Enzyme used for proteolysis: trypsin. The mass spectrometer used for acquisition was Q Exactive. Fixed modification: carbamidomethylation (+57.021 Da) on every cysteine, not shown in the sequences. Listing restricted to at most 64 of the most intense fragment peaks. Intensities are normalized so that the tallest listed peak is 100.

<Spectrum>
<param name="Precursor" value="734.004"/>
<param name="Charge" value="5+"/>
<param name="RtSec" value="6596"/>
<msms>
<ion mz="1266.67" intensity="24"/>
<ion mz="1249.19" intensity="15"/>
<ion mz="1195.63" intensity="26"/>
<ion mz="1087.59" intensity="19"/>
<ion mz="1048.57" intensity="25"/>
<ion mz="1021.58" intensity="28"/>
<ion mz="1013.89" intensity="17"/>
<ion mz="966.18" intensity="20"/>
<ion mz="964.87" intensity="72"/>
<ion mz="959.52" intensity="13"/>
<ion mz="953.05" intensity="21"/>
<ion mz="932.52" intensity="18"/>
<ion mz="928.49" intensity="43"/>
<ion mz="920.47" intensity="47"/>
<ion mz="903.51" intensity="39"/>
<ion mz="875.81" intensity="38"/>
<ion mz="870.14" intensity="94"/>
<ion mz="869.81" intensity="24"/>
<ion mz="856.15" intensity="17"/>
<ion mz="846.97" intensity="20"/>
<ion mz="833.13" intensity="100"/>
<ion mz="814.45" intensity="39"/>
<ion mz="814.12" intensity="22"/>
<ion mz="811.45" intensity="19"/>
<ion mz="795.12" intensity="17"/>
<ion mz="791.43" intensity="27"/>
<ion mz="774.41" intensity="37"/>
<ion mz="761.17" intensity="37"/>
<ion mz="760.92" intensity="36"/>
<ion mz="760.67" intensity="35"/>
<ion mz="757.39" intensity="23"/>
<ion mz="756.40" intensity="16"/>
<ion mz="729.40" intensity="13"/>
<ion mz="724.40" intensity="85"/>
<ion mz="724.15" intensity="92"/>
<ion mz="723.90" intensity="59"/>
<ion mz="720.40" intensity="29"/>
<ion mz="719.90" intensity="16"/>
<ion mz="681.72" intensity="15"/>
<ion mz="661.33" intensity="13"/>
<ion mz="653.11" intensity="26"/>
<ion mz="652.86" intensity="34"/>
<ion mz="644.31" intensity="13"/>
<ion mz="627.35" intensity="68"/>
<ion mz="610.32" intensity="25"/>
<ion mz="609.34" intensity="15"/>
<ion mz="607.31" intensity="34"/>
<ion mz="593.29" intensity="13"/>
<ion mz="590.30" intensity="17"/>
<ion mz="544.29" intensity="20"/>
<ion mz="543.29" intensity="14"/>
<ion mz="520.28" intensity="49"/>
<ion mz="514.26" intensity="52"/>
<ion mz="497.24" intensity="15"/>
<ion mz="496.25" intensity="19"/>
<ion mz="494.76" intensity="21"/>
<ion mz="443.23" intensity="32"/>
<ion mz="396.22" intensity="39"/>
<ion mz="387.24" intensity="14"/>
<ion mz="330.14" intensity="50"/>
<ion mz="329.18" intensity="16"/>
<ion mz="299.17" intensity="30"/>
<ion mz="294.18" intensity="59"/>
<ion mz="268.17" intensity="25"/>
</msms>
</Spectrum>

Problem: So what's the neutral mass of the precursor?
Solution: 3664.984 Da, where the mass equals 5 times (m/z − 1.00728).

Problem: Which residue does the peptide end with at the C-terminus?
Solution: K, lysine.

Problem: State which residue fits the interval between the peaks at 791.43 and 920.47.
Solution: A difference of 129.04 is observed; it matches glutamate (E), residue mass 129.04.

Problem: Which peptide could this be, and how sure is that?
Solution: AINSQIFPGIQGGPLMHVIAGKAVAFKEALSPEFK - confident

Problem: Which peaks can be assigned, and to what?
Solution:
PGI internal 268.17
y2 294.18
b3 299.17
SQI internal 329.18
NSQ internal 330.14
PGIQ internal 396.22
INSQ internal 443.23
b5-H2O 496.25
b5-NH3 497.24
b5 514.26
y4 520.28
y5 607.31
b6-H2O 609.34
b6-NH3 610.32
b6 627.35
y6 720.40
b7-H2O 756.40
b7-NH3 757.39
b7 774.41
y7 791.43
y22+++ 795.12
y15++ 811.45
y23+++ 814.12
y23+++ M+1 814.45
y24+++ 833.13
y16++ 846.97
y25+++ 875.81
y17++ 903.51
y8 920.47
b9 928.49
y27+++ 932.52
y18++ 953.05
y28+++ 964.87
y29+++ 1013.89
y19++ 1021.58
y9 1048.57
y10 1195.63
y24++ 1249.19
y11 1266.67

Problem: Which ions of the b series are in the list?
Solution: b3, b5, b6, b7 and b9.